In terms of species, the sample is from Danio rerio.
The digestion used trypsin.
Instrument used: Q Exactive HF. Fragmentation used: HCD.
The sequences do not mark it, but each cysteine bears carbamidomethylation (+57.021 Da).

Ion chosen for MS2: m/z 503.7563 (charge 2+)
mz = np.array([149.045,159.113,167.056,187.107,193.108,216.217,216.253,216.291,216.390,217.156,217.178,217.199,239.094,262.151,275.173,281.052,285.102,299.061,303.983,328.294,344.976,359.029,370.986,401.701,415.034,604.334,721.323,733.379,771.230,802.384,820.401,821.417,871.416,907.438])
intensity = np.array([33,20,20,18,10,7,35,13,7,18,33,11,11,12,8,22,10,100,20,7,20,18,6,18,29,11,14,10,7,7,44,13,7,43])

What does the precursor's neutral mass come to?
It comes to 1005.498 Da, via (m/z − 1.00728) × 2.

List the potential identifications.
1) VSSESIEQK: 99%

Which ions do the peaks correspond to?
ion	m/z
a2	159.113
b2	187.107
y2	275.173
y7-H2O²⁺	401.701
y5	604.334
y6	733.379
y7-H2O	802.384
y7	820.401
y8	907.438

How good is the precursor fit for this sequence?
That is an error of +0.2 ppm, since the calculated m/z is 503.7562.

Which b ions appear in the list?
b2.